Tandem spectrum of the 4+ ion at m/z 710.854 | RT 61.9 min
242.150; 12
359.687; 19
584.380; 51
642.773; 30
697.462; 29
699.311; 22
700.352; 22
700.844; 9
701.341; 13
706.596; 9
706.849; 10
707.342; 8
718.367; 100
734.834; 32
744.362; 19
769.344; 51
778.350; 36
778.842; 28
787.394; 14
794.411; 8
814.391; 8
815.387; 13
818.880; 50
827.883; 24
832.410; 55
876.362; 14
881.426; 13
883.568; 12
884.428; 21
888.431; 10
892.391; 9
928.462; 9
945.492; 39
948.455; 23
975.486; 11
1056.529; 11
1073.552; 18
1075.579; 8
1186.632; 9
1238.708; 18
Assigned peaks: 718.37 = y6; 832.41 = y7; 769.34 = b14-H2O++; 818.88 = b15-H2O++; 945.49 = y8; 778.35 = b14++; 734.83 = b13++; 642.77 = b11++; 827.88 = b15++; 948.46 = b17++; 699.31 = b12++; 700.35 = y6-H2O; 884.43 = b16++; 359.69 = y6++; 744.36 = b6; 1073.55 = y9; 701.34 = y6-NH3; 881.43 = b7; 815.39 = y7-NH3; 242.15 = int LQ; 1056.53 = y9-NH3; 706.85 = precursor-NH3++++ iso1; 706.60 = precursor-NH3++++; 1186.63 = y10; 928.46 = y8-NH3; 814.39 = y7-H2O
Possible identities:
  [Carbamyl]-IQTRSDHGGC[Carbamidomethyl]ELASVLQLNPC[Carbamidomethyl]RTGK, 90%
Formula: C115H194N40O40S2 | Backbone bonds with an ion: 11 of 24 | Protein: DNA endonuclease RBBP8 (RBBP8, Q99708) | Residues: 614-638 | Neutral mass: 2839.387 Da

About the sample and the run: The sample was prepared from Homo sapiens. Sample conditions: strain: U2OS; treatment: hydroxyurea; time: 24 h; extract: His10-SUMO-2 conjugate purification (denaturing). The proteins had been digested by trypsin. Precursor fragmentation: HCD.